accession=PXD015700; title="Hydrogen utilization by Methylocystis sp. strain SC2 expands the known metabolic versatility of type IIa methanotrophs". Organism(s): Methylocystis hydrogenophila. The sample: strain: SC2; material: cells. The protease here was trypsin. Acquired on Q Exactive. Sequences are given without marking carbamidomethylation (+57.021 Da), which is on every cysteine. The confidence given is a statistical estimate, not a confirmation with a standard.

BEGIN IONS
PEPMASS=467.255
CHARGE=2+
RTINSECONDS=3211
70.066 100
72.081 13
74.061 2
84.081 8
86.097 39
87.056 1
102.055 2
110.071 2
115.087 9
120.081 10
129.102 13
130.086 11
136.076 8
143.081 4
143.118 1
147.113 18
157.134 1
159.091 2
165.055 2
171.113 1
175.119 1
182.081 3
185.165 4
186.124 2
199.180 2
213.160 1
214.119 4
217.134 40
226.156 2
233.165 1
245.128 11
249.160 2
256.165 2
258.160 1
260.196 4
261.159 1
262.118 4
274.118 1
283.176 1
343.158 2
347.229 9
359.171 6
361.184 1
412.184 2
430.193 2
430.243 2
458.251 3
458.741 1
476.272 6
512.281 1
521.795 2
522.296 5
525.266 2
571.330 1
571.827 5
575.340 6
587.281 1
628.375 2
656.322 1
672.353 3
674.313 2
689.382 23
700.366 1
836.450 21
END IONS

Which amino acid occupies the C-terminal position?
K = lysine.

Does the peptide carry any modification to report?
None to report.

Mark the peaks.
147.113 -> y1, 260.196 -> y2, 347.229 -> y3, 476.272 -> y4, 575.340 -> y5, 689.382 -> y6, 836.450 -> y7, 245.128 -> b2, 359.171 -> b3, 587.281 -> b5, 674.313 -> b6, 129.102 -> y1-H2O, 130.086 -> y1-NH3, 672.353 -> y6-NH3, 217.134 -> a2, 458.251 -> parent-H2O^2, 458.741 -> parent-NH3^2, 186.124 -> internal-NV-CO, 214.119 -> internal-NV, 262.118 -> internal-FN, 343.158 -> internal-NVE, 361.184 -> internal-FNV, 430.193 -> internal-NVES, 70.066 -> Imm-P, 72.081 -> Imm-V, 84.081 -> Imm-K-NH3, 86.097 -> Imm-L/I, 87.056 -> Imm-N, 102.055 -> Imm-E, 120.081 -> Imm-F

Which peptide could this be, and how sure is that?
PFNVESLK
Confidence in the match: confident, 99%

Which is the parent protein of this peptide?
Response regulator (F7D13_09570, A0ABX6EHM1, Methylocystis rosea), residues 239 to 246; number of other genes with the same peptide: 1.